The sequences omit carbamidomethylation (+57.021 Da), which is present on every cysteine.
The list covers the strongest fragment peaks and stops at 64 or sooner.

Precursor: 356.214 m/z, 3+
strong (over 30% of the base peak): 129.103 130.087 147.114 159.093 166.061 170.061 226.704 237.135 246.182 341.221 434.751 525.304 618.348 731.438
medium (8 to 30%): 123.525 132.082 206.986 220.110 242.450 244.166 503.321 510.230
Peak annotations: y1-H2O+ 129.103; y1-NH3+ 130.087; y1+ 147.114; y2+ 246.182; y8++ 434.751; y5+ 503.321; y6+ 618.348; y7+ 731.438
Sequence: VVHIDSGIVK
Confidence in the match: 99%
Modifications: none
Formula: C48H83N13O14
Backbone bonds with an ion: 6 of 9
Order not fixed by the main ion series: S6-I8

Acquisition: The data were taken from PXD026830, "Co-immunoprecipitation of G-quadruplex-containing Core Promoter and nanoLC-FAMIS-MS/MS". Sample: Homo sapiens. The sample: strain: HEK293T; material: nuclear extract; extract: pull-down with biotinylated G4-containing core promoter DNA; treatment: vehicle (DMSO). Digested with trypsin. Spectra from Orbitrap Exploris 480, fragmentation method HCD.